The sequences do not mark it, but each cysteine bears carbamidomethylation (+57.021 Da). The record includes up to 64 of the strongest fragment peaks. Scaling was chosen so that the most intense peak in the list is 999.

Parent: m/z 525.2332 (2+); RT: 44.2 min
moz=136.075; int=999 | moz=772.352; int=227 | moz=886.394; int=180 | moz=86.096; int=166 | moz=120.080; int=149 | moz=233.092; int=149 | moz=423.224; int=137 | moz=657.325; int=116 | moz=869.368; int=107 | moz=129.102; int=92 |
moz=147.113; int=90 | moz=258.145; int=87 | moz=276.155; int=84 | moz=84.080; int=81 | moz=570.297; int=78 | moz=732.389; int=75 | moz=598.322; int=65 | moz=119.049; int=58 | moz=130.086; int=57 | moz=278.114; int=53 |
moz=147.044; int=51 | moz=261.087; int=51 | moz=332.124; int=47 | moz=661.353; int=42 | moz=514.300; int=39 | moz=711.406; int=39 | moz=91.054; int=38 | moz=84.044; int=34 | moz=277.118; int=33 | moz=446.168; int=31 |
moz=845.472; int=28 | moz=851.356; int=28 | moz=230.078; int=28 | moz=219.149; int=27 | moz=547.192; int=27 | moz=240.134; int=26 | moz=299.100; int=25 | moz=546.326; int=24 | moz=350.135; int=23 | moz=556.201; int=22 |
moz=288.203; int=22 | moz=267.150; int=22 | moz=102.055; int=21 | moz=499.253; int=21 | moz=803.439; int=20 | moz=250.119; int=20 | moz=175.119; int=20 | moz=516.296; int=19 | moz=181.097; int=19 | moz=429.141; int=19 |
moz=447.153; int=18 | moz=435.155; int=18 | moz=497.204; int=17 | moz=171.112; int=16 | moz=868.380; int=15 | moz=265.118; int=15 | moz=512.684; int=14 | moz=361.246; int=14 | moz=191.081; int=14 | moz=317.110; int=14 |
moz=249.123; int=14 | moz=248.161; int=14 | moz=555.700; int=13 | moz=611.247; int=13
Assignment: YNDSFFEK
Assignment confidence: 99%
Modifications: none; Elemental formula: C49H64N10O16; Monoisotopic mass: 1048.4502 Da; Precursor error: +1.6 ppm; Cleavages seen: 7 of 7; From protein: Beta-carotene isomerase D27-like C-terminal domain-containing protein (KIW84_053164, A0A9D4WPP9); Precursor neutral mass: 1048.452 Da; Residues the ladder does not order: none
Fragment ions: {"imm(E-18)": 84.044, "imm(K-17)": 84.080, "imm(E)": 102.055, "imm(F)": 120.080, "y1-18": 129.102, "y1-17": 130.086, "imm(Y)": 136.075, "y1": 147.113, "internal ND": 230.078, "internal FE-28": 249.123, "a2": 250.119, "y2-18": 258.145, "b2-17": 261.087, "y2": 276.155, "internal FE": 277.118, "b2": 278.114, "internal NDS-18": 299.100, "internal NDS": 317.110, "internal DSF-18": 332.124, "internal DSF": 350.135, "y3": 423.224, "internal DSFF": 497.204, "y4": 570.297, "y5": 657.325, "y6": 772.352, "y7-18": 868.380, "y7-17": 869.368, "y7": 886.394}

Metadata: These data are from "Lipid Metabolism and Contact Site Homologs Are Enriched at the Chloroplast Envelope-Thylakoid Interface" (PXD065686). The sample is from Lathyrus oleraceus. Pea chloroplasts were lysed, and membranes were separated on discontinuous then continuous sucrose gradients. Fractions were TCA-precipitated, gel-loaded and digested in-gel with trypsin. Peptides were run by nano-LC-MS/MS on a CSH C18 column with an Orbitrap Eclipse and searched with Mascot. Recorded for this sample: material: chloroplast membrane fraction; extract: sucrose gradient membrane fraction, in-gel tryptic digest. Protein digestion was performed with trypsin. Instrument for these spectra: Orbitrap Eclipse.